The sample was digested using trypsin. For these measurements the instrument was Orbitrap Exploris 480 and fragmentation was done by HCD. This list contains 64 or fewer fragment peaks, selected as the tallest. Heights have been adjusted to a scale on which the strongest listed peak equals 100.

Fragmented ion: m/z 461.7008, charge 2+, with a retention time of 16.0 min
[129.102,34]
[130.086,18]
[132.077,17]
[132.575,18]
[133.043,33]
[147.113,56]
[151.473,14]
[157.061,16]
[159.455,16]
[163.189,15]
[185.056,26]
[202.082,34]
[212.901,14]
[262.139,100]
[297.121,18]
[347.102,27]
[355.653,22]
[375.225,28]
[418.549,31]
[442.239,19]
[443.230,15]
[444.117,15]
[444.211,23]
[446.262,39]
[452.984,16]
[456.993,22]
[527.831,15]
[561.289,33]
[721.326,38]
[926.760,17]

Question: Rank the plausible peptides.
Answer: SNC(+57.02)DAIDK
ID confidence: 0.99

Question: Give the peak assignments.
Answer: 129.102 y1-18, 130.086 y1-17, 133.043 immonium C(cam), 147.113 y1, 185.056 b2-17, 202.082 b2, 262.139 y2, 347.102 internal-C(+57.02)DA, 375.225 y3, 446.262 y4, 561.289 y5, 721.326 y6

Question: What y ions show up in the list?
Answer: y1, y2, y3, y4, y5 and y6.

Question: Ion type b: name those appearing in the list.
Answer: b2.